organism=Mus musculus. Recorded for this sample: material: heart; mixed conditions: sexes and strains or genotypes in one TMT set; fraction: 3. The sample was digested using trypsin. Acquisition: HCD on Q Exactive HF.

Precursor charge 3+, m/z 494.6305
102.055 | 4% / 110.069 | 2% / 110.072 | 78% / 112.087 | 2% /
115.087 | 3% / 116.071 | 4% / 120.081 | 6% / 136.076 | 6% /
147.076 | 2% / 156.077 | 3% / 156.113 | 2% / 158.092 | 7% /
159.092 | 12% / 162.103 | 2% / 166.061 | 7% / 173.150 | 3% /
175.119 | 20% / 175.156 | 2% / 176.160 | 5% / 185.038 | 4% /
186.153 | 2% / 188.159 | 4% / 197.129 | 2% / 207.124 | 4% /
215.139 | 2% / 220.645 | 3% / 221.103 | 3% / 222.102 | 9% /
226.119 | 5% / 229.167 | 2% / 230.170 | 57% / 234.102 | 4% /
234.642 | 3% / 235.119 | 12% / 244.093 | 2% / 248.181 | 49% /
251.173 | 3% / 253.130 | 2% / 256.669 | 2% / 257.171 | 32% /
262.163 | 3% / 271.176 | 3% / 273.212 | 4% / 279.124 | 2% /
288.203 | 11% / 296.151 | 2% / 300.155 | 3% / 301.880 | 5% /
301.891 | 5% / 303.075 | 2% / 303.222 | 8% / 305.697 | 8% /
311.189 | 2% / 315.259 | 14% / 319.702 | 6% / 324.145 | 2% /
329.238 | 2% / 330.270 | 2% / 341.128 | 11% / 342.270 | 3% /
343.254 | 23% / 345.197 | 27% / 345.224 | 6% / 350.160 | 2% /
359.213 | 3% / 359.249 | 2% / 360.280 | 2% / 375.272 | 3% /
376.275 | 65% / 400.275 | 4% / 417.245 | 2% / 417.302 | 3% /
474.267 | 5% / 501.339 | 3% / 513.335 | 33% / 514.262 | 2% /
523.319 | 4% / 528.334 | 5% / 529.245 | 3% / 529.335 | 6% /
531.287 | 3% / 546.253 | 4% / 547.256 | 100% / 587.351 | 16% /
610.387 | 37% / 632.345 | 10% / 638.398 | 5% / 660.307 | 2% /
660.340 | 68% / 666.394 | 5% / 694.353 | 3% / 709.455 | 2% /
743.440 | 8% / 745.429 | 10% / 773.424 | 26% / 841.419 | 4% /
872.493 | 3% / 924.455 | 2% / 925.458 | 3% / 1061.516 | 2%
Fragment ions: y1 +K(tmt) (376.28) | y2 +H (513.34) | y2^2+ (257.17) | y3 +P (610.39) | y3^2+ (305.70) | y4 +V (709.46) | b1 +(tmt)-N(deam) (345.20) | b3 +SD (547.26) | b4 +I (660.34) | b5 +I (773.42) | b6 +V (872.49) | y1-NH3 (359.25) | b3-H2O (529.25) | a4 (632.35) | a5 (745.43) | int VP (197.13) | int PH-CO (207.12) | int PH (235.12) | Imm-H (110.07) | intact tag (230.17)
Sequences that fit:
- (tmt)-N(deam)SDIIVPHK(tmt): confident, 99%
Modified residues: a TMT 6/10/11-plex tag on the N-terminus, deamidation on N1 and a TMT 6/10/11-plex tag on K9 | Formula: C61[13C]8H114N14[15N]2O19 | Matched intensity: 58% | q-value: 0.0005 | Source protein: Titin (Ttn, A2ASS6) | Position in protein: 1598-1606 | Measured neutral mass: 1480.870 Da | Residues whose order the peaks leave open: S2-D3